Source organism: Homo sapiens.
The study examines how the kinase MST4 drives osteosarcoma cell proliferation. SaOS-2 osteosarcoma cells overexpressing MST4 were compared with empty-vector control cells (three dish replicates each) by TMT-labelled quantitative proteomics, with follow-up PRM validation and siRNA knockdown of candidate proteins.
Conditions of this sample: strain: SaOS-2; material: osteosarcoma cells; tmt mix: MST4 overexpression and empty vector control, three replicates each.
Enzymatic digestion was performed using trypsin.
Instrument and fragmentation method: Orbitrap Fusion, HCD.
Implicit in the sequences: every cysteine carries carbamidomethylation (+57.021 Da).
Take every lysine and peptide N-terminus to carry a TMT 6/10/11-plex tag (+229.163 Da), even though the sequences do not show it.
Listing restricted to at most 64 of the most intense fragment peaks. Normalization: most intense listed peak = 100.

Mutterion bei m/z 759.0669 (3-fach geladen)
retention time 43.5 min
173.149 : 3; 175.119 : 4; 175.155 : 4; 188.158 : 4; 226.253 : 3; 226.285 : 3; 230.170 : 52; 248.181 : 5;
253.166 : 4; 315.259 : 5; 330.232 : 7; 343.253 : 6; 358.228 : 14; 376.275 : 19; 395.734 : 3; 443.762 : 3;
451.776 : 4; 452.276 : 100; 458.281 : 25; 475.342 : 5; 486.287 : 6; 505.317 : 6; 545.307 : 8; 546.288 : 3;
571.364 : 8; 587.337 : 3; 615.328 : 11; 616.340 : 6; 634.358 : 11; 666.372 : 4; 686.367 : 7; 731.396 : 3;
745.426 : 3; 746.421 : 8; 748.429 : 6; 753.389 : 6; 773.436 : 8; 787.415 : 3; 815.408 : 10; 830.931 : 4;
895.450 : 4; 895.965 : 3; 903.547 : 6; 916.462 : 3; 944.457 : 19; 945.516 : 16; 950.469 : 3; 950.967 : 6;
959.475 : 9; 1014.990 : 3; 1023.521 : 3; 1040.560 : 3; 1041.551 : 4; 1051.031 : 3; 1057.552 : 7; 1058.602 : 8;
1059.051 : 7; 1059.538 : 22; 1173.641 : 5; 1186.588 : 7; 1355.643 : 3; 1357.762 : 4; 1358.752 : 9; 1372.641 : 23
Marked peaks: [(376.275, "y1 +K"), (505.317, "y2 +E"), (253.166, "y2^2+"), (634.358, "y3 +E"), (395.734, "y4^2+ +R"), (903.547, "y5 +I"), (452.276, "y5^2+"), (545.307, "y7^2+ +AD"), (666.372, "y9^2+ +LE"), (830.931, "y12^2+ +AEE"), (895.450, "y13^2+ +E"), (959.475, "y14^2+ +Q"), (358.228, "b1 +Q"), (486.287, "b2 +Q"), (615.328, "b3 +E"), (686.367, "b4 +A"), (815.408, "b5 +E"), (944.457, "b6 +E"), (1372.641, "b10"), (773.436, "y4-NH3"), (443.762, "y5-NH3^2+"), (950.967, "y14-NH3^2+"), (330.232, "a1"), (587.337, "a3"), (787.415, "a5"), (753.389, "prec-NH3^3+"), (230.170, "whole tag")]
Assignment: QQEAEELEADIREEK (firm, 99%)
Calculated monoisotopic mass: 2274.1745 Da
Error: +1.9 ppm
Share of listed intensity explained: 62%
Backbone bonds with an ion: 12 of 14
Protein: Tripartite motif-containing protein 5 (TRIM5, Q9C035)
Protein's organism: Homo sapiens